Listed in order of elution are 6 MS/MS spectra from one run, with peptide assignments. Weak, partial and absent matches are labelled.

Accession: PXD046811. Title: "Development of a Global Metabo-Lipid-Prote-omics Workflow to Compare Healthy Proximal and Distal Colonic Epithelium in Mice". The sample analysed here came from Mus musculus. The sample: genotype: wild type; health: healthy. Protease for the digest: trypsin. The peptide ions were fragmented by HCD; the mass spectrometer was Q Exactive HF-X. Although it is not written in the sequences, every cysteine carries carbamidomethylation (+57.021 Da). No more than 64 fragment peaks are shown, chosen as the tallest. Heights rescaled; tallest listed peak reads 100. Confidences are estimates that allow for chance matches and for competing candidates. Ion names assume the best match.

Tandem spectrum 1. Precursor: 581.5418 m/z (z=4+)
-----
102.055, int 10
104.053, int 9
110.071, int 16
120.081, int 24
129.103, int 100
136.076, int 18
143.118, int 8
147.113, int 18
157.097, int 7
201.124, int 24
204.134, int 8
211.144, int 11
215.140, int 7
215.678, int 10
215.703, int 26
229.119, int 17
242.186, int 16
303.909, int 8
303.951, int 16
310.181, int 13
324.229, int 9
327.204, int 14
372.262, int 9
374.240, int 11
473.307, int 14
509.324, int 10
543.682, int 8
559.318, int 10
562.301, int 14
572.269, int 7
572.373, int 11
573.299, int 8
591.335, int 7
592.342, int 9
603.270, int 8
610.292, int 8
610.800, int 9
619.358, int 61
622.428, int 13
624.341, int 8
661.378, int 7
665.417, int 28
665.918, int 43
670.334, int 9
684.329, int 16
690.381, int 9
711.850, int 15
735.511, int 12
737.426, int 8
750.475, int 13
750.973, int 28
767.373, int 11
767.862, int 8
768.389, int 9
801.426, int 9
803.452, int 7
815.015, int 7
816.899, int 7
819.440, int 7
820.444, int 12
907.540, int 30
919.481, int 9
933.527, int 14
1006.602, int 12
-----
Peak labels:
* 129.103 = y1-H2O
* 120.081 = immonium F
* 147.113 = y1
* 136.076 = immonium Y
* 110.071 = immonium H
* 711.850 = y11²⁺
* 102.055 = immonium E
* 801.426 = y6
* 768.389 = y12²⁺
* 670.334 = y5-H2O
* 603.270 = b6
Assignment: SQKGDSPSIDYTELLQHFEK at M+1 (80%)

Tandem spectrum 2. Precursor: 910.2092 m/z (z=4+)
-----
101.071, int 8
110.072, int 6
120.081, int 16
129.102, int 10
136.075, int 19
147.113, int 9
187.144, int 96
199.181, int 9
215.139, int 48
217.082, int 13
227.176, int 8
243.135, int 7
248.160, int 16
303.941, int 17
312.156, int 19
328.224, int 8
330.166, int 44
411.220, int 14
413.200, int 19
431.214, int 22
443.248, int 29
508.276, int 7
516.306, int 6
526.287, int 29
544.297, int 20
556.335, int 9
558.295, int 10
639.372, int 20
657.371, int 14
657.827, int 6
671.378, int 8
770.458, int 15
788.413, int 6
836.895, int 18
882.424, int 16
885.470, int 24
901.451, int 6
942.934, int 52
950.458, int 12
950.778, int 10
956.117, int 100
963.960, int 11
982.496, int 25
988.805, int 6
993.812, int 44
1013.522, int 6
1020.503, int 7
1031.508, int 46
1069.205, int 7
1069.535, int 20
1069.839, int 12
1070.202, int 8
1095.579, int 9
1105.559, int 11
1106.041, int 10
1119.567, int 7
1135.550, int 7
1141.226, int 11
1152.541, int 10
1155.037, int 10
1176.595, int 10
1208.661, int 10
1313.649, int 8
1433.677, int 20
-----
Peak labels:
* 956.117 = b25³⁺
* 187.144 = a2
* 942.934 = y15²⁺
* 215.139 = b2
* 1031.508 = y26³⁺
* 993.812 = y25³⁺
* 330.166 = b3
* 443.248 = int LDTL
* 526.287 = b5-H2O
* 885.470 = y7
* 431.214 = b4
* 639.372 = b6-H2O
* 1433.677 = b25²⁺
* 1069.535 = y27³⁺ 13C
* 544.297 = b5
* 136.075 = immonium Y
* 413.200 = b4-H2O
* 312.156 = b3-H2O
* 836.895 = y13²⁺
* 248.160 = y2
* 120.081 = immonium F
* 770.458 = b7
* 657.371 = b6
* 411.220 = y3
* 217.082 = int DT
* 1141.226 = y29³⁺
* 129.102 = y1-H2O
* 1176.595 = y9
* 558.295 = y4
* 199.181 = int LL-CO
* 147.113 = y1
* 328.224 = int TLL
* 101.071 = immonium Q
* 1313.649 = y10
* 671.378 = y5
* 227.176 = int LL
* 1069.205 = y27³⁺
* 110.072 = immonium H
* 516.306 = a5
* 1013.522 = y8
Assignment: TLDTLLLPTANIRDVDPDCAQHYQDVLFYTK at M+2 (98%)

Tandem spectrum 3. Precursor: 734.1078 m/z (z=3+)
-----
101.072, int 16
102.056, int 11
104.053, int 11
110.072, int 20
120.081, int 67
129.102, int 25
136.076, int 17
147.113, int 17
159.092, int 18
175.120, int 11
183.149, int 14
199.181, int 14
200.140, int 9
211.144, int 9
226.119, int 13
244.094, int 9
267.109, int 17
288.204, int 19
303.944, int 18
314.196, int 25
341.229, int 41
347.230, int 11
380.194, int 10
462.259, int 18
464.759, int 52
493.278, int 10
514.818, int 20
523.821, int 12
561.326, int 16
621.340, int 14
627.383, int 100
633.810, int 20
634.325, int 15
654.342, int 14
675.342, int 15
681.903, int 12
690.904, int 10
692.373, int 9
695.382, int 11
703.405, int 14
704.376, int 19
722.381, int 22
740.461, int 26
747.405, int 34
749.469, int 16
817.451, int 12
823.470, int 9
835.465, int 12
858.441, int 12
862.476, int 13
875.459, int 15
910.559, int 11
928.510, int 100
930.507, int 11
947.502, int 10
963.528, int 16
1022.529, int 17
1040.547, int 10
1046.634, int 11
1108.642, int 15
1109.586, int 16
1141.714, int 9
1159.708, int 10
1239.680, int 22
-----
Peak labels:
* 928.510 = y8
* 464.759 = y8²⁺
* 740.461 = b13-H2O²⁺
* 129.102 = y1-H2O
* 110.072 = immonium H
* 514.818 = b9-H2O²⁺
* 147.113 = y1
* 101.072 = immonium Q
* 749.469 = b6
* 654.342 = int PQSLLD
* 703.405 = y6
* 199.181 = a2
* 523.821 = b9²⁺
* 1046.634 = b9
* 1159.708 = b10
* 1141.714 = b10-H2O
Assignment: IIK[+43.0058]THLPLSLLPQSLLDQK (30%); else [+43.0058]-IIKTHLPLSLLPQSLLDQK (5%)

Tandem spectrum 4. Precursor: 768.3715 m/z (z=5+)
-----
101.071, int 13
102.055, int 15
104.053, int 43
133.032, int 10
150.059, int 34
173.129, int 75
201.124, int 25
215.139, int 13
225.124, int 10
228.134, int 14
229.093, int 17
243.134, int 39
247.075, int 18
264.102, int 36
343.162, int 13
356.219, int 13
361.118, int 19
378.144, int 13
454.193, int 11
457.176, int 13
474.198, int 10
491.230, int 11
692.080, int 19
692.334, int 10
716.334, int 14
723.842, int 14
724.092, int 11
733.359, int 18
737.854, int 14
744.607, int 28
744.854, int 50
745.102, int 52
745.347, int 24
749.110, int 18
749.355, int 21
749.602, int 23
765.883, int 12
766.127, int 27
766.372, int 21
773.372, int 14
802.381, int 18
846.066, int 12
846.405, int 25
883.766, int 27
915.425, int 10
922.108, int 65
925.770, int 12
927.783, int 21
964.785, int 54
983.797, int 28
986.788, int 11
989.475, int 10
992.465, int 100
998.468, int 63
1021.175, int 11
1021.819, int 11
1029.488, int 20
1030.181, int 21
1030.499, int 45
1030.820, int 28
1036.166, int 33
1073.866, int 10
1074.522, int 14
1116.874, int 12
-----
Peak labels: -
Assignment: no confident match

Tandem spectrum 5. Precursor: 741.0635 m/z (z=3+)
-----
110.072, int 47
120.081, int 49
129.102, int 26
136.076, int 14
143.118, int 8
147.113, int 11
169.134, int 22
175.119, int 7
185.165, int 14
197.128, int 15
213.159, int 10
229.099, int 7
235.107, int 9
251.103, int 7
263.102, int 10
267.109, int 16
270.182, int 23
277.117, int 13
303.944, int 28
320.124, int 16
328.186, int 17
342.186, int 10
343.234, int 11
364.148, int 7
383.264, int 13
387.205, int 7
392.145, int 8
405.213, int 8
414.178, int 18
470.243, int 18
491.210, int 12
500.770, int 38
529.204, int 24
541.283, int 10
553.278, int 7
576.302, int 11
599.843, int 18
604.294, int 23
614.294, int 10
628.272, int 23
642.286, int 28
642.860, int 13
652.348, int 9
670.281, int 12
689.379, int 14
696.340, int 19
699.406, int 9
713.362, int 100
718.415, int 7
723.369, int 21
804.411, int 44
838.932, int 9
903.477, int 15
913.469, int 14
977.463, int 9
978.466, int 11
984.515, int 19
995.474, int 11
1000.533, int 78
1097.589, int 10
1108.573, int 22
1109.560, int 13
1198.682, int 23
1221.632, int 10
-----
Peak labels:
* 1000.533 = y10
* 120.081 = immonium F
* 804.411 = y8
* 500.770 = y10²⁺
* 129.102 = y1-H2O
* 1108.573 = b10
* 320.124 = int FDG
* 903.477 = y9
* 689.379 = y7
* 978.466 = b9-NH3
* 995.474 = b9
* 147.113 = y1
* 1221.632 = b11
* 977.463 = b9-H2O
* 364.148 = int FES
Assignment: AKFDGIFESLLPVN[+0.9840]GLLSGDK (90%)

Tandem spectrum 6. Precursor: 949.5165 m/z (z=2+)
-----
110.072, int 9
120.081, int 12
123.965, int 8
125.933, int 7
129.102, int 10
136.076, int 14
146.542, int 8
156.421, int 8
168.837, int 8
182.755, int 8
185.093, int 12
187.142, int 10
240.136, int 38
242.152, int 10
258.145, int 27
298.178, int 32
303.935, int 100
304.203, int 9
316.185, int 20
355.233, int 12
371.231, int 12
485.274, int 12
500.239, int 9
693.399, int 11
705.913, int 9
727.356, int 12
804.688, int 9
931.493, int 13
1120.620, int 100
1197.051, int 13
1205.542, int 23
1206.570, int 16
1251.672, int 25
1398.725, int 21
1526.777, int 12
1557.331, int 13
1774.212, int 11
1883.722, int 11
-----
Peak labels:
* 1120.620 = y10
* 240.136 = b3-H2O
* 258.145 = b3
* 1251.672 = y11
* 1398.725 = y12
* 1206.570 = b11-NH3
* 120.081 = immonium F
* 371.231 = b4
* 1526.777 = y13
* 355.233 = int ILQ
* 129.102 = y1-H2O
Assignment: GSILQFMPFTTVSELVK at M+1 (90%)